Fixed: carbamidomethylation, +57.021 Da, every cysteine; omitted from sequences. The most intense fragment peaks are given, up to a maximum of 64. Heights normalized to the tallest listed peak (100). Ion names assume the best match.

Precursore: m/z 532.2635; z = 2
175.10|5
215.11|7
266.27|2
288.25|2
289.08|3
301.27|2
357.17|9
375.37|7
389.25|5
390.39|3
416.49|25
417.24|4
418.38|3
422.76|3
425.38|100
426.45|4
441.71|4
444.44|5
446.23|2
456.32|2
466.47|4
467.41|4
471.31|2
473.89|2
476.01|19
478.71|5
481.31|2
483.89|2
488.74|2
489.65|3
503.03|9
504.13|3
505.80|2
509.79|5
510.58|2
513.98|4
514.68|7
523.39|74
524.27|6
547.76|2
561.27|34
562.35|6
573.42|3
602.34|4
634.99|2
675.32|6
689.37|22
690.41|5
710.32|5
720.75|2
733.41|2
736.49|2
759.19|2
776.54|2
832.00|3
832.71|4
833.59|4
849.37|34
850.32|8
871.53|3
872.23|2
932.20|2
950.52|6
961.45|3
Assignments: -
Leading candidate: none found

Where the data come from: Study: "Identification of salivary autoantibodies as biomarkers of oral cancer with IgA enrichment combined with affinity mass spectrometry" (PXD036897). Sample origin: Homo sapiens. Digested with trypsin. Fragmentation was carried out by CID, with LTQ Orbitrap XL as the instrument. Fragment m/z values are accurate only to about 0.5.